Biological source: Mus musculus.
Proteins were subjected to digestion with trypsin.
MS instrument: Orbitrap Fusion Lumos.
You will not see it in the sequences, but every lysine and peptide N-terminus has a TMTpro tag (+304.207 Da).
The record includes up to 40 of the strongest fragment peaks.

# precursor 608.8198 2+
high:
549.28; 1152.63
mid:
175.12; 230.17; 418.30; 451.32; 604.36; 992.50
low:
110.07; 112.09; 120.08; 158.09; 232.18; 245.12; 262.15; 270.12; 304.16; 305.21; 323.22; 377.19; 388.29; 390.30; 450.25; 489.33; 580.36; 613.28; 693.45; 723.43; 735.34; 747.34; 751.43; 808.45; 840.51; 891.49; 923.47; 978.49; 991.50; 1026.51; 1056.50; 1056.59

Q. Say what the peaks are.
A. 175.12: y1+ +R, 262.15: y2+ +S, 613.28: y5+ +FGM(ox), 418.30: b1+ +I, 489.33: b2+ +A, 604.36: b3+ +D, 751.43: b4+ +F, 808.45: b5+ +G, 158.09: y1-NH3+, 245.12: y2-NH3+, 549.28: y5-CH4SO+, 735.34: y7-CH4SO+, 891.49: b6-CH4SO+, 390.30: a1+, 723.43: a4+, 112.09: imm. R-NH3, 120.08: imm. F, 305.21: cleaved tag

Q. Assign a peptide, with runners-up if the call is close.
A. IADFGM(ox)SR
Est. probability: 99%
Other contenders: none close